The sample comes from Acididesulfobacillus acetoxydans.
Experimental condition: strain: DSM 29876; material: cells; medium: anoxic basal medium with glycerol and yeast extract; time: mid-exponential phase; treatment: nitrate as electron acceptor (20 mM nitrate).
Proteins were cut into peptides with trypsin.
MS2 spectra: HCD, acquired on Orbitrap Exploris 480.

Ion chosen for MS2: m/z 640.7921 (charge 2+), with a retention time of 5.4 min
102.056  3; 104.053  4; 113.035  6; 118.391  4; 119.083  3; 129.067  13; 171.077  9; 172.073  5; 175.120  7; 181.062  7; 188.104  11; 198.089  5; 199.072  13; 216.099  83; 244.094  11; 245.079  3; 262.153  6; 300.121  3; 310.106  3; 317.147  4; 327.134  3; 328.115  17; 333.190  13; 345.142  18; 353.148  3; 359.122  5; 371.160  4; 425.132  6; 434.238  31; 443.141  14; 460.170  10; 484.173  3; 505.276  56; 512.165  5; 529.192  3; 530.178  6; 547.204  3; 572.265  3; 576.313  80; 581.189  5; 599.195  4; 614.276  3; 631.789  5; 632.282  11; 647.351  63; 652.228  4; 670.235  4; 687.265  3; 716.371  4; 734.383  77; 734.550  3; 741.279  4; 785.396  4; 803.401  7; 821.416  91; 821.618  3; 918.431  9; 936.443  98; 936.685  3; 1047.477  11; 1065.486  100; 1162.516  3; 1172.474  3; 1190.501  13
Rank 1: TNEDSSAAATASR
Certainty: confident
Formula: C48H81N17O24 | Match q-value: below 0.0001
Ions assigned:
102.056  3 = imm(E); 104.053  4 = unassigned; 113.035  6 = unassigned; 118.391  4 = unassigned; 119.083  3 = unassigned; 129.067  13 = unassigned; 171.077  9 = unassigned; 172.073  5 = unassigned; 175.120  7 = y1; 181.062  7 = unassigned; 188.104  11 = a2; 198.089  5 = b2-H2O; 199.072  13 = b2-NH3; 216.099  83 = b2; 244.094  11 = internal-NE; 245.079  3 = internal-ED; 262.153  6 = y2; 300.121  3 = unassigned; 310.106  3 = unassigned; 317.147  4 = a3; 327.134  3 = b3-H2O; 328.115  17 = b3-NH3; 333.190  13 = y3; 345.142  18 = b3; 353.148  3 = unassigned; 359.122  5 = internal-NED; 371.160  4 = unassigned; 425.132  6 = unassigned; 434.238  31 = y4; 443.141  14 = b4-NH3; 460.170  10 = b4; 484.173  3 = unassigned; 505.276  56 = y5; 512.165  5 = unassigned; 529.192  3 = b5-H2O; 530.178  6 = b5-NH3; 547.204  3 = b5; 572.265  3 = unassigned; 576.313  80 = y6; 581.189  5 = unassigned; 599.195  4 = unassigned; 614.276  3 = unassigned; 631.789  5 = prec-H2O 2+; 632.282  11 = prec-NH3 2+; 647.351  63 = y7; 652.228  4 = unassigned; 670.235  4 = unassigned; 687.265  3 = b7-H2O; 716.371  4 = y8-H2O; 734.383  77 = y8; 734.550  3 = unassigned; 741.279  4 = unassigned; 785.396  4 = unassigned; 803.401  7 = y9-H2O; 821.416  91 = y9; 821.618  3 = unassigned; 918.431  9 = y10-H2O; 936.443  98 = y10; 936.685  3 = unassigned; 1047.477  11 = y11-H2O; 1065.486  100 = y11; 1162.516  3 = unassigned; 1172.474  3 = unassigned; 1190.501  13 = unassigned